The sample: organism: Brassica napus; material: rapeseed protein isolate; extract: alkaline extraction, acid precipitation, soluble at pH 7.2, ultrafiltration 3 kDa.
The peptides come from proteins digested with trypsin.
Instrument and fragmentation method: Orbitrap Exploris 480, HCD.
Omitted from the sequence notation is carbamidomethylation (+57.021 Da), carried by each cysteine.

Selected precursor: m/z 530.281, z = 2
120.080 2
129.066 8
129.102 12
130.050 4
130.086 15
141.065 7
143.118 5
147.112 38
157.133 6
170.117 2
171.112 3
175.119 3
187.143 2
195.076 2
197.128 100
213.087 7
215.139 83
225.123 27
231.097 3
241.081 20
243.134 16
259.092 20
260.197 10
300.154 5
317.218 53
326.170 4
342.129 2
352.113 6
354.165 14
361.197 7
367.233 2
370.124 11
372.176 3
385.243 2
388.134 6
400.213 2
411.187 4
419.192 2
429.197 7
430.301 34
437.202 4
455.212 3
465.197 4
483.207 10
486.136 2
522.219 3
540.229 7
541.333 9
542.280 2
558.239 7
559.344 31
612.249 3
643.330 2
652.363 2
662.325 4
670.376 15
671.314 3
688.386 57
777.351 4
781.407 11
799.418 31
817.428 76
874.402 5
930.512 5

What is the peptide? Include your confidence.
ELEEELGIK - 0.99

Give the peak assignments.
215.139 a2; 817.428 y7; 688.386 y6; 317.218 y3; 147.112 y1; 430.301 y4; 559.344 y5; 799.418 y7-H2O; 225.123 b2-H2O; 259.092 int. EE; 241.081 int. EE-H2O; 243.134 b2; 670.376 y6-H2O; 130.086 y1-NH3; 354.165 b3-H2O; 129.102 y1-H2O; 370.124 int. EEE-H2O; 483.207 b4-H2O; 260.197 y2; 541.333 y5-H2O; 429.197 int. EELG; 388.134 int. EEE; 143.118 int. LG-CO; 930.512 y8; 300.154 int. ELG; 612.249 b5-H2O; 231.097 int. EE-CO; 372.176 b3; 171.112 int. LG; 400.213 y7-H2O(2+)

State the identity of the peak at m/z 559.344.
Ion: y5. m/z: 559.344. Corresponds to the last 5 residues (ELGIK), charge 1+.

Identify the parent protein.
(rape) hypothetical protein (DARMORV10_A07P44700.1, A0A816ZI57, Brassica napus), residues 92 to 100 (other genes whose proteins hold it: 7).